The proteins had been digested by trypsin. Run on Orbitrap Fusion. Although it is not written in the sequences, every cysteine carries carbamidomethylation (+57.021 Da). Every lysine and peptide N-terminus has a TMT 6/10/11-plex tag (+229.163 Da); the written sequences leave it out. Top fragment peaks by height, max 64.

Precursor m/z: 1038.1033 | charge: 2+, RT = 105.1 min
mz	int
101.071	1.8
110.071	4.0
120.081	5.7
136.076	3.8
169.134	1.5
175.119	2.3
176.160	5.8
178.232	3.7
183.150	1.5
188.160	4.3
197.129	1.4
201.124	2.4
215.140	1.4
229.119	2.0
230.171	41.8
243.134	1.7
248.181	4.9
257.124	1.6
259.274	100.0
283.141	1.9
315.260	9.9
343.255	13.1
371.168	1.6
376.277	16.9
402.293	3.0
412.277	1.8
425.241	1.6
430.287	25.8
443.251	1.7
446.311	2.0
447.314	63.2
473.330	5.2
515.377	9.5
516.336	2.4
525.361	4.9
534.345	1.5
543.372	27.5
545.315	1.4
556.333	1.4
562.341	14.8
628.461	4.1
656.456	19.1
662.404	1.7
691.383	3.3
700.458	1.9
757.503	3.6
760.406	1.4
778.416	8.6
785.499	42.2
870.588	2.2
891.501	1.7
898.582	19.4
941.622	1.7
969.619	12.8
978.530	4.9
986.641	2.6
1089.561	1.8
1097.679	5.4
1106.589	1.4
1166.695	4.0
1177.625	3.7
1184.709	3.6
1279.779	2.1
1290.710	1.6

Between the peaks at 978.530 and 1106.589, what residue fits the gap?
Observed 128.059, residue mass 128.059, matched to glutamine (Q).

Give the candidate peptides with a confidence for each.
LSLIELAQSISEN[Deamidated]AK
Match confidence: firm, 99%

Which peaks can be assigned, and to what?
imm Q: 101.071
SL internal: 201.124
IE-CO internal: 215.140
cleaved tag: 230.171
IE internal: 243.134
a1: 315.260
b1: 343.255
y1: 376.277
a2: 402.293
b2-H2O: 412.277
b2: 430.287
SLIE internal: 443.251
y2: 447.314
a3: 515.377
b3-H2O: 525.361
b3: 543.372
y3-NH3: 545.315
y3: 562.341
a4: 628.461
b4: 656.456
y4: 691.383
a5: 757.503
y5-H2O: 760.406
y5: 778.416
b5: 785.499
a6: 870.588
y6: 891.501
b6: 898.582
a7: 941.622
b7: 969.619
y7: 978.530
y8-NH3: 1089.561
b8: 1097.679
y8: 1106.589
b9-H2O: 1166.695
y9: 1177.625
b9: 1184.709
b10-H2O: 1279.779
y10: 1290.710

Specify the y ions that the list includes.
y1, y2, y3, y4, y5, y6, y7, y8, y9 and y10.

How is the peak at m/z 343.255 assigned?
At m/z 343.255 the ion is b1, which denotes the first residue (L), charge 1+.

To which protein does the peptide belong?
Dihydrolipoyllysine-residue acetyltransferase component of acetoin cleaving system (acoC, O31550), residues 285 to 299.

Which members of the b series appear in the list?
b1, b2, b3, b4, b5, b6, b7, b8 and b9.